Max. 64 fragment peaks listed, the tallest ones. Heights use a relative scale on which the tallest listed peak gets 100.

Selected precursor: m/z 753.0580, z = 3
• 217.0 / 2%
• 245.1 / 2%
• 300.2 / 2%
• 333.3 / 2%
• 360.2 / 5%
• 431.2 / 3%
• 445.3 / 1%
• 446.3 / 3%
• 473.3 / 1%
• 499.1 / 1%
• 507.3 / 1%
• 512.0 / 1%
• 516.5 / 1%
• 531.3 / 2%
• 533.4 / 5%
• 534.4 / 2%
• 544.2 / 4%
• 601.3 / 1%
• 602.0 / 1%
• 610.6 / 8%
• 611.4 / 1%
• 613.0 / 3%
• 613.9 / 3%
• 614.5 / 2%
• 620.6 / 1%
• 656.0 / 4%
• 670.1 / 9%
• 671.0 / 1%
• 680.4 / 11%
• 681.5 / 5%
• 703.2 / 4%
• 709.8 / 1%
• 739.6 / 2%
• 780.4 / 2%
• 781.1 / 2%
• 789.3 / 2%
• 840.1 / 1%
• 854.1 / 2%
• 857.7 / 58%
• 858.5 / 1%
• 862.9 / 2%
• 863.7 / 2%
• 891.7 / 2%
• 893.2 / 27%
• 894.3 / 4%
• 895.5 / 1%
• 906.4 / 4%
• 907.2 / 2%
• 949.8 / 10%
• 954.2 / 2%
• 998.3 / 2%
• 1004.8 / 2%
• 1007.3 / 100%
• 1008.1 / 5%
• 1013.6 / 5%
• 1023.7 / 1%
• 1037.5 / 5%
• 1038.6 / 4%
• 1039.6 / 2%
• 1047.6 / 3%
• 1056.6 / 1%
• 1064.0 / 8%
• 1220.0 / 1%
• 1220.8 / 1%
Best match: MIDLAPVITHQFPLEEFEK 99%
PTMs: none
Precursor error: +0.9 ppm
Explained intensity: 65%
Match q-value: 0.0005
From protein: L-threonine 3-dehydrogenase (tdh, O31776)
Residues: 312-330
Species: Bacillus subtilis
Precursor neutral mass: 2256.152 Da
Residues whose order the peaks leave open: P6-I8, T9-Q11, P13-L14, E15-K19
Identified fragments:
• 217.0 / 2% = n/a
• 245.1 / 2% = b2
• 300.2 / 2% = n/a
• 333.3 / 2% = n/a
• 360.2 / 5% = b3
• 431.2 / 3% = n/a
• 445.3 / 1% = n/a
• 446.3 / 3% = y7²⁺
• 473.3 / 1% = n/a
• 499.1 / 1% = n/a
• 507.3 / 1% = n/a
• 512.0 / 1% = n/a
• 516.5 / 1% = n/a
• 531.3 / 2% = n/a
• 533.4 / 5% = n/a
• 534.4 / 2% = n/a
• 544.2 / 4% = b5
• 601.3 / 1% = n/a
• 602.0 / 1% = n/a
• 610.6 / 8% = b11²⁺
• 611.4 / 1% = n/a
• 613.0 / 3% = n/a
• 613.9 / 3% = n/a
• 614.5 / 2% = n/a
• 620.6 / 1% = n/a
• 656.0 / 4% = n/a
• 670.1 / 9% = n/a
• 671.0 / 1% = n/a
• 680.4 / 11% = n/a
• 681.5 / 5% = n/a
• 703.2 / 4% = y11²⁺
• 709.8 / 1% = n/a
• 739.6 / 2% = n/a
• 780.4 / 2% = n/a
• 781.1 / 2% = n/a
• 789.3 / 2% = b14²⁺
• 840.1 / 1% = n/a
• 854.1 / 2% = n/a
• 857.7 / 58% = y14²⁺
• 858.5 / 1% = n/a
• 862.9 / 2% = n/a
• 863.7 / 2% = n/a
• 891.7 / 2% = y7
• 893.2 / 27% = y15²⁺
• 894.3 / 4% = n/a
• 895.5 / 1% = n/a
• 906.4 / 4% = n/a
• 907.2 / 2% = n/a
• 949.8 / 10% = y16²⁺
• 954.2 / 2% = n/a
• 998.3 / 2% = n/a
• 1004.8 / 2% = n/a
• 1007.3 / 100% = y17²⁺
• 1008.1 / 5% = n/a
• 1013.6 / 5% = n/a
• 1023.7 / 1% = n/a
• 1037.5 / 5% = n/a
• 1038.6 / 4% = n/a
• 1039.6 / 2% = n/a
• 1047.6 / 3% = n/a
• 1056.6 / 1% = n/a
• 1064.0 / 8% = y18²⁺
• 1220.0 / 1% = n/a
• 1220.8 / 1% = n/a

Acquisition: Taxonomy: Bacillus subtilis subsp. subtilis str. 168. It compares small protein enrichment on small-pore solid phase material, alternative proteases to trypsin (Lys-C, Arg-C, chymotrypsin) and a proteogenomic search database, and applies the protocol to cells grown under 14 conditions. The sample: strain: 168 trp+; material: cells; extract: trypsin digest; method: LTQ Orbitrap Elite, CID. Protease for the digest: trypsin. Fragmentation | CID. Fragment tolerance: 0.5 m/z.